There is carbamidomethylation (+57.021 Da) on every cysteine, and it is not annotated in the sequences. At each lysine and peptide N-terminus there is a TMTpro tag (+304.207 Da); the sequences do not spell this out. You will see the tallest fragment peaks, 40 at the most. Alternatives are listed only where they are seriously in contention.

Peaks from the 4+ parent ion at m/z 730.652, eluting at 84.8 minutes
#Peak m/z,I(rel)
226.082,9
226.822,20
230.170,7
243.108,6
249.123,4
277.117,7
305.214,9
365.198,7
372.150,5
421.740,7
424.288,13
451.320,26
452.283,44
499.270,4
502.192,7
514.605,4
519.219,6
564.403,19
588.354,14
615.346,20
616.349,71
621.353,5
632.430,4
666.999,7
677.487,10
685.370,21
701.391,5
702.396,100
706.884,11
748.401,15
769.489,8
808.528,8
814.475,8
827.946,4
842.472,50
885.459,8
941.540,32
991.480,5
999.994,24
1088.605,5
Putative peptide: IITHPNFNGNT[Formyl]LDNDIMLIK
Confidence in the match: fairly confident
Could also be: nothing close
Chemical formula: C118[13C]14H213N29[15N]4O38S
Explained intensity: 22%
Bonds covered: 11 of 19
Measured neutral mass: 2918.579 Da
Peak assignments: {"y1": 451.320, "y2": 564.403, "y3": 677.487, "y4": 808.528, "b3": 632.430, "b4": 769.489, "b8++": 621.353, "b10++": 706.884, "b12++": 827.946, "b13++": 885.459, "b15++": 999.994, "b15-NH3++": 991.480, "intact tag": 305.214}

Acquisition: The proteins underwent trypsin digestion. Measured on Orbitrap Fusion Lumos.